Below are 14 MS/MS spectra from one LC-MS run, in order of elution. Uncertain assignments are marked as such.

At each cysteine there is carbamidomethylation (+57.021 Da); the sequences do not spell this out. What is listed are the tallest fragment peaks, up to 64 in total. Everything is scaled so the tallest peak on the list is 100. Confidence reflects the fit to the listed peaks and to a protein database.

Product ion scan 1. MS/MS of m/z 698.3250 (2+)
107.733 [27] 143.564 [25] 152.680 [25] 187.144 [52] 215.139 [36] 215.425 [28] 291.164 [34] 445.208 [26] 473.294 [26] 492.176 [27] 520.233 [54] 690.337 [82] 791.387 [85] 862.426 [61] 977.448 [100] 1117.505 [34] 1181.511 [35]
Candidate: LTGM(ox)DATGINDGSK (prob. 99%)
Fragment annotation: 291.16: y3 +GSK; 520.23: y5 +ND; 690.34: y7 +GI; 791.39: y8 +T; 862.43: y9 +A; 977.45: y10 +D; 1181.51: y12 +GM(ox); 215.14: b2 +LT; 1117.51: y12-CH4SO; 187.14: a2

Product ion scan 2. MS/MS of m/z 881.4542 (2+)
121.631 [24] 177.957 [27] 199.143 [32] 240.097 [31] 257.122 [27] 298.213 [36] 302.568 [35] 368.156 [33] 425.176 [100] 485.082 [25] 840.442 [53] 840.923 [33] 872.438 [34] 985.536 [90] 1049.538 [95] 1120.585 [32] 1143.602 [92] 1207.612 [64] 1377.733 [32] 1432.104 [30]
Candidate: QQQGLSAPTTLM(ox)W(ox)LR (prob. 35%); else something unlisted (prob. 65%)
Fragment annotation: 1049.54: y8; 1120.59: y9 +A; 1207.61: y10 +S; 1377.73: y12 +GL; 257.12: b2 +QQ; 240.10: b2-NH3; 368.16: b3-NH3; 425.18: b4-NH3; 872.44: precursor-H2O++

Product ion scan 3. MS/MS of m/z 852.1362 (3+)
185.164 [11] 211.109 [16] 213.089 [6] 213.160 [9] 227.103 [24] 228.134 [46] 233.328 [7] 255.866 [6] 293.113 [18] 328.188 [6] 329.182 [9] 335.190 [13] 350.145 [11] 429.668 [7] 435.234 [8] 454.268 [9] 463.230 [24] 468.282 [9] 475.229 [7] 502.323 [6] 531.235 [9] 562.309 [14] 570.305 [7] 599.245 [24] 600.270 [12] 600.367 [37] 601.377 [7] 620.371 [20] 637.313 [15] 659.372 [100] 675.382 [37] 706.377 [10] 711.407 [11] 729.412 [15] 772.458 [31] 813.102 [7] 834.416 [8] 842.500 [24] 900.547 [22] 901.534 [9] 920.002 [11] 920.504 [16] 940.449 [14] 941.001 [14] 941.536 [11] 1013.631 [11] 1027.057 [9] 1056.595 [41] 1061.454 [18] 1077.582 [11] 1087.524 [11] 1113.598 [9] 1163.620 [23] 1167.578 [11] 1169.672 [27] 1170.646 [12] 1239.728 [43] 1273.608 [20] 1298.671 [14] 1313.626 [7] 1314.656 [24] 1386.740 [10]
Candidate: VQTATTLHDSLFPEIKLPGGISTK isolated at M+1 (prob. 99%)
Fragment annotation: 335.19: y3 +STK; 562.31: y6 +GGI; 659.37: y7 +P; 772.46: y8 +L; 900.55: y9 +K; 1013.63: y10 +I; 1239.73: y12 +PE; 620.37: y12++; 920.00: y17++; 1027.06: y19++ +TL; 1077.58: y20++ +T; 1163.62: y22++ +TA; 228.13: b2 +VQ; 329.18: b3 +T; 1167.58: b11; 1314.66: b12 +F; 706.38: b13++ +P; 211.11: b2-NH3; 227.10: internal-PE; 468.28: internal-PEIK; 920.50: y17++ 13C

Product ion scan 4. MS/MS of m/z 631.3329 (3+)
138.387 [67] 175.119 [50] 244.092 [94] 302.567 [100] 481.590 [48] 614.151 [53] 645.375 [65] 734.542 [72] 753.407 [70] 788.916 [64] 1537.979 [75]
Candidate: ADGAATDYFLPLDRPLR isolated at M+1 (prob. 90%)
Fragment annotation: 175.12: y1 +R; 645.38: y10++; 753.41: y12++ +TD; 788.92: y13++ +A; 244.09: b3 +ADG

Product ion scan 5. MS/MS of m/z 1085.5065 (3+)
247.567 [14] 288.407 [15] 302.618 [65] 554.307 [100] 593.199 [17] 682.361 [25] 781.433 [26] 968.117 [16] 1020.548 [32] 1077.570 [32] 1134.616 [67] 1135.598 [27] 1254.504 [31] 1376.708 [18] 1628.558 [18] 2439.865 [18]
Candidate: M(ox)CGIDPASSYGVYFEIANQGGPAAVQPGPQR isolated at M+1 (prob. 90%)
Fragment annotation: 554.31: y5; 682.36: y6 +Q; 781.43: y7 +V; 1020.55: y10 +PAA; 1077.57: y11 +G; 1134.62: y12 +G; 1376.71: y14 +NQ; 593.20: b5; 1254.50: b12

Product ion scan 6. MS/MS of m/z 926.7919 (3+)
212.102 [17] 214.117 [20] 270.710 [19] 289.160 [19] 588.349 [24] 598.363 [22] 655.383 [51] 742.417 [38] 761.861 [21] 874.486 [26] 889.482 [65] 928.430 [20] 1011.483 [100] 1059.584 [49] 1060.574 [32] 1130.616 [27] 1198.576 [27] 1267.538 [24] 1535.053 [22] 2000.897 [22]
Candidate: NVSFGGEEVIGNGEEGAAGIFSGPGGVLR isolated at M+2 (prob. 80%); else NVSFGGEEVIGN(deam)GEEGAAGIFSGPGGVLR isolated at M+1 (prob. 10%)
The 1 Da shift has two readings: isotope or deamidation.
Fragment annotation (best match): 598.36: y6; 655.38: y7 +G; 742.42: y8 +S; 889.48: y9 +F; 1059.58: y11 +GI; 1130.62: y12 +A; 214.12: b2 +NV; 212.10: internal-GPG

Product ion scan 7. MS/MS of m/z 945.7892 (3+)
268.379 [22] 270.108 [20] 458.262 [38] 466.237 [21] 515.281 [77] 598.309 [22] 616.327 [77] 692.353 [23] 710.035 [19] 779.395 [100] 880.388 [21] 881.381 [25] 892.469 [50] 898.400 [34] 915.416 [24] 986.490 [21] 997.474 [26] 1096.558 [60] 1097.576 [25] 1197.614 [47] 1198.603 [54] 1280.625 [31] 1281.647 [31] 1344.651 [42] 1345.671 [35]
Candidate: ATENQNTGVVFSEIM(ox)TGFIYTGPDVK isolated at M+1 (prob. 90%)
Fragment annotation: 458.26: y4; 515.28: y5 +G; 616.33: y6 +T; 779.40: y7 +Y; 892.47: y8 +I; 1096.56: y10 +GF; 1197.61: y11 +T; 1344.65: y12 +M(ox); 915.42: b9; 598.31: y6-H2O; 898.40: b9-NH3; 997.47: b10-NH3; 270.11: internal-GPD

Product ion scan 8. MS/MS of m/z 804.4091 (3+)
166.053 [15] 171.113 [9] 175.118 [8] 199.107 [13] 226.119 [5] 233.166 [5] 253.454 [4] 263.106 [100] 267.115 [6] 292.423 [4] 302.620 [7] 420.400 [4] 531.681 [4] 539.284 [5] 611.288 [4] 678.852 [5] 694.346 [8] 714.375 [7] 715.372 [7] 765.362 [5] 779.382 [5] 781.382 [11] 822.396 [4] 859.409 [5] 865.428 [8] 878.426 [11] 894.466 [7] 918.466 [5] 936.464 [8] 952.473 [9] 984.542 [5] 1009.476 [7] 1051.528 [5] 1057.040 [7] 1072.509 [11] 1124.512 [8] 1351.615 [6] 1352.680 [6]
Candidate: APQLEPFFKQVDDLSGSFIDR isolated at M+2 (prob. 85%); else something unlisted (prob. 15%)
Fragment annotation: 175.12: y1 +R; 694.35: y6; 781.38: y7 +S; 894.47: y8 +L; 1009.48: y9 +D; 1124.51: y10 +D; 1057.04: y18++; 539.28: b5; 878.43: b16-NH3++; 1051.53: b19-H2O++

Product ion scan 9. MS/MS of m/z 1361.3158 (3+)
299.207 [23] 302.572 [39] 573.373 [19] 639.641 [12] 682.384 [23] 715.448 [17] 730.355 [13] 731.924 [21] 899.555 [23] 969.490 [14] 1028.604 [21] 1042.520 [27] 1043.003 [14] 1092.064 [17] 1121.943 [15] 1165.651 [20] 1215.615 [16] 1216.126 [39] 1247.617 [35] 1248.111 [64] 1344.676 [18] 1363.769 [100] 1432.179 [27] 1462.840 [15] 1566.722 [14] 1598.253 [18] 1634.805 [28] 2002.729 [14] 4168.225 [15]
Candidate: GVGIWDWASNDQGAEPDVVM(ox)AACGDVPTHEALAATALLR isolated at M+2 (prob. 90%)
Fragment annotation: 573.37: y5; 715.45: y7 +AA; 899.56: y9 +AL; 1028.60: y10 +E; 1165.65: y11 +H; 1363.77: y13 +PT; 682.38: y13++; 1462.84: y14 +V; 731.92: y14++; 1042.52: y20++; 1092.06: y21++ +V; 1247.62: y24++ +PDV; 1598.25: y31++; 1248.11: y24++ 13C

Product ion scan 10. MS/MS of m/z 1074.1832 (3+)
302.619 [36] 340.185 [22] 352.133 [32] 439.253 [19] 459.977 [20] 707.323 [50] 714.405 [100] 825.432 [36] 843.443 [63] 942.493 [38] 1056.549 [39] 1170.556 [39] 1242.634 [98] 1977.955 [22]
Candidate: M(ox)GFFSTDRVINEYAESIWNVEPLEVEK isolated at M+2 (prob. 90%)
Fragment annotation: 714.41: y6; 843.44: y7 +E; 1056.55: y9 +NV; 1242.63: y10 +W; 352.13: b3 +M(ox)GF; 1170.56: b10; 707.32: b12++ +NE; 825.43: y7-H2O; 340.19: internal-EPL; 439.25: internal-VEPL

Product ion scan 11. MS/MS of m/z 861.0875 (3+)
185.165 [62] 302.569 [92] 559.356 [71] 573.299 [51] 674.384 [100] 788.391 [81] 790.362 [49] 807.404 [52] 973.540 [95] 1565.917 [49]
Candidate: AGAVDVDFSNQTCLELWDLALSR isolated at M+1 (prob. 60%); else something unlisted (prob. 40%)
Fragment annotation: 559.36: y5; 674.38: y6 +D; 973.54: y8 +LW

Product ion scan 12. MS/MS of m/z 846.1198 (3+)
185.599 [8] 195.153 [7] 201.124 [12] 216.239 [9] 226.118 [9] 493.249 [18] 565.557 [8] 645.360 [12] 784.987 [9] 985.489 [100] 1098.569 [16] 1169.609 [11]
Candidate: ASPEDIEKLASLLAIPQN(deam)VLEER (prob. 50%); else ASPEDIEKLASLLAIPQ(deam)NVLEER (prob. 5%); else something unlisted (prob. 45%)
These differ only in where the modification sits.
Fragment annotation (best match): 645.36: y5; 985.49: y8 +PQN(deam); 493.25: y8++; 1098.57: y9 +I; 1169.61: y10 +A; 201.12: internal-SL; 226.12: internal-PQ

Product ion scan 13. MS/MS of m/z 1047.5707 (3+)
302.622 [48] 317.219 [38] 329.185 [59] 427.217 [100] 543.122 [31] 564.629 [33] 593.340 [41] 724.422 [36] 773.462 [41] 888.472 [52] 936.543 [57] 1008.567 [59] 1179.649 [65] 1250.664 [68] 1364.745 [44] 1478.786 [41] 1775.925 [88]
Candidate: AEGVPIEGLTIGAGVPSIEVANEYIETLGIK isolated at M+1 (prob. 60%); else something unlisted (prob. 40%)
Fragment annotation: 317.22: y3 +GIK; 773.46: y7; 936.54: y8 +Y; 1179.65: y10 +NE; 1250.66: y11 +A; 1478.79: y13 +EV; 1775.93: y16 +PSI; 888.47: y16++; 1364.75: b15; 427.22: internal-PSIE

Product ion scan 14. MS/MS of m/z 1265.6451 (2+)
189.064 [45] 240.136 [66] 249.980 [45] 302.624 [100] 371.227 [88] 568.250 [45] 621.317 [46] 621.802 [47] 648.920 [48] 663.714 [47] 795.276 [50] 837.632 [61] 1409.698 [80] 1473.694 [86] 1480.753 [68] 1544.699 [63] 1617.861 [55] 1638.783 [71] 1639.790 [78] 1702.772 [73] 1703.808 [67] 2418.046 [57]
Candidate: GTVLIETISAAFEM(ox)DEIIYELR isolated at M+1 (prob. 60%); else something unlisted (prob. 40%)
Fragment annotation: 1473.69: y11; 1544.70: y12 +A; 1702.77: y14 +SA; 371.23: b4; 1409.70: y11-CH4SO; 240.14: b3-H2O

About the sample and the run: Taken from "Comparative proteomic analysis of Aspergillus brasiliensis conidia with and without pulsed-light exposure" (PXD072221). Source organism: Aspergillus brasiliensis CBS 101740. Digestion: trypsin. Spectra from Q Exactive HF.